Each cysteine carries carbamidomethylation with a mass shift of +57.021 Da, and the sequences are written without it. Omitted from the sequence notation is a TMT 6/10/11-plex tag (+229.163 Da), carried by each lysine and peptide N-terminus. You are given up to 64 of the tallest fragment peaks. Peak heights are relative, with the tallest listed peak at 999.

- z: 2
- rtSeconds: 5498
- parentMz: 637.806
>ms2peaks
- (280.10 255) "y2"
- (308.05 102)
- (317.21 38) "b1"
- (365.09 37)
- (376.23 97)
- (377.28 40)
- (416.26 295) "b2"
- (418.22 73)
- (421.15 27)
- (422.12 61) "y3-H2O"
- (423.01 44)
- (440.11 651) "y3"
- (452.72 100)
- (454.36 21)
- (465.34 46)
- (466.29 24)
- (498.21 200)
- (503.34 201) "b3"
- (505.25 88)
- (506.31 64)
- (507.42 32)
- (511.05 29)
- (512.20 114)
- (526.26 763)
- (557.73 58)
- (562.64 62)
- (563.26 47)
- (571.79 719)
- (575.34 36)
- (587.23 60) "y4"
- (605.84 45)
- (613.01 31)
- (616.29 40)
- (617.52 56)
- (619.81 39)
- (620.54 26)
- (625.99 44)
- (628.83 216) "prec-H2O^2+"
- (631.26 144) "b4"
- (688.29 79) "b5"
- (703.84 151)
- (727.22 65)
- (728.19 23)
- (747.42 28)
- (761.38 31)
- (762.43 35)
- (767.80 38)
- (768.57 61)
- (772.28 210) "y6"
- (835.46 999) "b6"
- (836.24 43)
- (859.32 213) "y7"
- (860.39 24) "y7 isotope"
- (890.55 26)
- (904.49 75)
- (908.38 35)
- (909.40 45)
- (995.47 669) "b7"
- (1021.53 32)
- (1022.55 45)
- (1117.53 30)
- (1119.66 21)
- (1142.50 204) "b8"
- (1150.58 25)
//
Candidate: SVSQGFCFN
Posterior probability: 99%
Alternative assignments: none found
Mods: only the fixed ones
Chemical formula: C53[13C]4H84N13[15N]O17S
Calculated mass: 1273.5964 Da
Intensity explained: 52%
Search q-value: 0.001
Protein: Septin-6 (SEPTIN6, Q14141)
Location: 36-44

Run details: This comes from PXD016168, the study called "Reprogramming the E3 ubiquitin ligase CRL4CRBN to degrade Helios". Species of origin: Homo sapiens. The proteins underwent trypsin digestion. These are CID spectra acquired on Orbitrap Fusion Lumos. Fragments were measured at unit resolution, so match them within 0.5 m/z.